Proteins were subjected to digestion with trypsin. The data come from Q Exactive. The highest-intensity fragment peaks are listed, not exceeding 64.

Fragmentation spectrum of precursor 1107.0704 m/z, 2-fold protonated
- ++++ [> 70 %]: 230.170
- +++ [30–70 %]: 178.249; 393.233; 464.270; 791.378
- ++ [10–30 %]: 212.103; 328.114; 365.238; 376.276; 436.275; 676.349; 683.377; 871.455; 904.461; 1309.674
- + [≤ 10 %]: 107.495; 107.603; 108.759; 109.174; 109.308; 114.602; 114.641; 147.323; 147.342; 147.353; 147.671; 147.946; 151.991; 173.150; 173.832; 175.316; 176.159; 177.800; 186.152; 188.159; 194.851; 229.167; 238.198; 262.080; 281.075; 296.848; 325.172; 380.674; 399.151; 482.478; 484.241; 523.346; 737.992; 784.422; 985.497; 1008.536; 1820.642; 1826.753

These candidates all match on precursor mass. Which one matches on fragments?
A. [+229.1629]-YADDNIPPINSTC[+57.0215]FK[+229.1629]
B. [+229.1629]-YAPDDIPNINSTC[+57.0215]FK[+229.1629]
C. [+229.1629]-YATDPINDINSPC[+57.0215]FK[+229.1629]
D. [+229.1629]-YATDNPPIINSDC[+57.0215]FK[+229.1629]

B

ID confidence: firm
Assigned peaks:
int. PN	212.103
intact tag	230.170
int. PDD	328.114
a1	365.238
y1	376.276
b1	393.233
int. APDD	399.151
a2	436.275
b2	464.270
y2	523.346
b4	676.349
y3	683.377
y4	784.422
b5	791.378
y5	871.455
b6	904.461
y6	985.497
y9	1309.674